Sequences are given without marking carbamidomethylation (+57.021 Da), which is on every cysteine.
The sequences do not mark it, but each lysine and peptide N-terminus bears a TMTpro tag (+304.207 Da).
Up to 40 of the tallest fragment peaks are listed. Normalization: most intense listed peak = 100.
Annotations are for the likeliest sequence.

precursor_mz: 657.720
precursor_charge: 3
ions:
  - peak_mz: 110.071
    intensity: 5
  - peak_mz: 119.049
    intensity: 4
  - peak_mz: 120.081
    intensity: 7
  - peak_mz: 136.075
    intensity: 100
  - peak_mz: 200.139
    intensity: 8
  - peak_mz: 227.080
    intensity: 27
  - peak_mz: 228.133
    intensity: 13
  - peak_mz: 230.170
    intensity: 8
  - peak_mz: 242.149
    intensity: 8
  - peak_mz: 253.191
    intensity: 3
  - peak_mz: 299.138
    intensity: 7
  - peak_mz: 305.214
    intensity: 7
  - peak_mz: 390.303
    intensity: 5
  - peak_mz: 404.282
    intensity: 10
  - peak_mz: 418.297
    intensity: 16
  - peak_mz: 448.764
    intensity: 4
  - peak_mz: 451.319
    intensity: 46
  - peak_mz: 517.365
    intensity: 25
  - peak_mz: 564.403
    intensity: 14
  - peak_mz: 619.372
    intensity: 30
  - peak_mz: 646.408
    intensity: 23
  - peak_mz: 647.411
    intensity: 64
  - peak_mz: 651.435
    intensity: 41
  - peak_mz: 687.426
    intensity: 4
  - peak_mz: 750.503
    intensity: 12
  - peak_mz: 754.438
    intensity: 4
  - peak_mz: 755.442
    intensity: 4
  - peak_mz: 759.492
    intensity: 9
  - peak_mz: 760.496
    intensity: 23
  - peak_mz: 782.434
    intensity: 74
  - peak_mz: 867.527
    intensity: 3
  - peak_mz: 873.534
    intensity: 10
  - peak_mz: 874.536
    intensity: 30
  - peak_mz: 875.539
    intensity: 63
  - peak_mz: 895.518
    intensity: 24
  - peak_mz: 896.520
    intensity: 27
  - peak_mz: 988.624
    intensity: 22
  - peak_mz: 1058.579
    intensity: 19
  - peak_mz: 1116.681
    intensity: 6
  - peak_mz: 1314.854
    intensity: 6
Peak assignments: 451.319 -> y1, 564.403 -> y2, 651.435 -> y3, 750.503 -> y4, 404.282 -> b1, 619.372 -> b4, 782.434 -> b5, 895.518 -> b6, 1058.579 -> b7, 754.438 -> a5, 867.527 -> a6, 136.075 -> imm(Y), 305.214 -> whole tag, 896.520 -> b6 13C
Top candidate: VASGYIYYVSLK [very strong, 99%]
Calculated monoisotopic mass: 1970.1374 Da
Cleavages seen: 9 of 11
Observed mass: 1970.138 Da
Order taken from the database: A2-G4

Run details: For digestion, trypsin was used. Instrument of acquisition: Orbitrap Exploris 480. Multiply charged fragments may be listed at their singly charged m/z, since the data were charge-deconvoluted.